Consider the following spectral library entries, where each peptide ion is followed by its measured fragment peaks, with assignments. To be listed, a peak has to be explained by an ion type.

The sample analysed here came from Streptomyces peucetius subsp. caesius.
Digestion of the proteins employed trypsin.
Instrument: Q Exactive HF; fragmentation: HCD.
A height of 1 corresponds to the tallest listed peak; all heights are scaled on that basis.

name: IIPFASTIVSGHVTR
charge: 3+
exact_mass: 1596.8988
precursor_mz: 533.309
m_z: [120.081,175.120,187.144,191.117,197.128,199.181,215.139,217.134,219.112,227.175,245.129,256.651,276.167,316.166,328.678,378.212,403.197,434.755,457.918,458.250,485.275,504.248,512.297,569.316,638.339,656.349,755.418,868.503,969.549,1056.578,1127.616,1274.686]
y: [0.60,0.27,0.20,0.13,0.07,0.80,0.12,1.00,0.13,0.16,0.57,0.09,0.09,0.32,0.15,0.12,0.10,0.06,0.09,0.10,0.07,0.07,0.12,0.31,0.07,0.84,0.90,0.31,0.23,0.35,0.29,0.07]
ion: ["Imm-F","y1","internal TI-28","internal FA-28","internal TI-18","a2","internal TI","internal PF-28","internal FA","b2","internal PF","y4(2+)","y2","internal PFA","y6(2+)","y7(2+)","internal PFAS","y8(2+)","y13(3+)","y13(3+) M+1","y9(2+)","internal PFAST","y4","y5","y6-18","y6","y7","y8","y9","y10","y11","y12"]
Est. probability: 99%

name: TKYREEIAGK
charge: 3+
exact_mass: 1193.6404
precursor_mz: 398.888
m_z: [84.045,84.081,86.097,101.108,102.055,112.088,129.102,130.087,136.076,147.113,186.124,187.108,204.135,212.141,230.150,275.171,388.253,392.887,393.217,404.204,474.253,474.752,483.257,547.307,578.257,807.402]
y: [0.08,0.52,0.11,0.02,0.02,0.02,1.00,0.18,0.04,0.13,0.07,0.03,0.20,0.02,0.02,0.08,0.03,0.03,0.02,0.03,0.02,0.02,0.35,0.08,0.09,0.03]
ion: ["Imm-E-18","Imm-K-17","Imm-L/I","Imm-K","Imm-E","Imm-R-17","y1-18","y1-17","Imm-Y","y1","y2-18","y2-17","y2","b2-18","b2","y3","y4","parent-18(3+)","b3","b6(2+)","y8-18(2+)","y8-18(2+) M+1","y8(2+)","y9(2+)","internal YREE","b6"]
Est. probability: 99%

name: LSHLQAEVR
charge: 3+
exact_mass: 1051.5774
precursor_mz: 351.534
m_z: [84.045,86.097,101.072,110.072,112.087,158.092,175.119,197.104,225.099,274.187,320.173,338.183,403.230,426.740,470.250,474.271,585.300,602.324,715.409]
y: [0.12,1.00,0.07,0.26,0.05,0.07,0.21,0.09,0.41,0.22,0.06,0.15,0.12,0.07,0.09,0.20,0.09,0.11,0.21]
ion: ["Imm-E-18","Imm-L/I","Imm-Q","Imm-H","Imm-R-17","y1-17","y1","internal SH-28","internal SH","y2","b3-18","b3","y3","y7(2+)","y8(2+)","y4","y5-17","y5","y6"]
Est. probability: 99%

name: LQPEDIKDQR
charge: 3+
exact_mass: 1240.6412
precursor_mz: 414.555
m_z: [86.097,102.056,112.087,158.092,175.119,199.108,225.123,227.103,242.150,242.186,273.655,285.168,303.178,330.195,342.130,387.711,418.205,500.757,546.300,659.386,698.332,757.384,774.410,903.450]
y: [0.94,0.05,0.05,0.04,0.28,0.30,0.12,0.20,0.14,0.06,0.04,0.05,1.00,0.06,0.35,0.05,0.11,0.15,0.19,0.16,0.07,0.04,0.29,0.17]
ion: ["Imm-L/I","Imm-E","Imm-R-17","y1-17","y1","internal PE-28","b2-17","internal PE","b2","internal IK","y4(2+)","y2-18","y2","y5(2+)","internal PED","y6(2+)","y3","y8(2+)","y4","y5","internal PEDIKD","y6-17","y6","y7"]
Est. probability: 99%

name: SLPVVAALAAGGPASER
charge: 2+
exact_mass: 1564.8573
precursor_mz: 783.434
m_z: [173.129,175.119,200.104,201.124,226.119,296.198,298.178,327.204,367.235,438.273,478.302,549.341,559.281,616.305,620.378,673.327,744.364,815.401,928.490,999.521,1070.556,1169.625]
y: [0.18,0.53,0.14,0.19,0.14,0.56,0.16,0.15,0.51,0.32,0.20,0.26,0.19,0.40,0.22,1.00,0.83,0.92,0.66,0.65,0.72,0.47]
ion: ["a2","y1","internal AAG","b2","internal GPA","internal PVV","b3","internal AALA","internal PVVA","internal PVVAA","b5-18","b6-18","y5","y6","b7-18","y7","y8","y9","y10","y11","y12","y13"]
Est. probability: 99%